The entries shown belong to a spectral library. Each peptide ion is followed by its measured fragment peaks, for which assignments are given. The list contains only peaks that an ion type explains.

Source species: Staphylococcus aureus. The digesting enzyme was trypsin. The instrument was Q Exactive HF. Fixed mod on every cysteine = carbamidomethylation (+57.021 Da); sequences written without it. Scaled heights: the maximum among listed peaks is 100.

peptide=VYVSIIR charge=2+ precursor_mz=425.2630
72.081	9	immonium V
86.097	36	immonium L/I
112.087	1	immonium R-17
136.076	100	immonium Y
158.092	4	y1-17
173.129	4	int. SI-28
175.119	15	y1
201.123	4	int. SI
235.144	6	a2
263.139	21	b2
271.176	6	y2-17
288.203	2	y2
488.319	2	y4
587.387	4	y5
Confidence: fairly high

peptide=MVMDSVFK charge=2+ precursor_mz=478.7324
72.081	41	immonium V
84.081	18	immonium K-17
104.053	73	immonium M
120.081	33	immonium F
129.102	29	y1-18
130.086	15	y1-17
147.113	27	y1
203.121	100	a2
231.116	14	b2
276.170	7	y2-18
294.181	41	y2
302.136	6	int. DSV
316.096	17	int. MDS-18
334.107	16	int. MDS
595.309	6	y5
726.348	12	y6
Confidence: high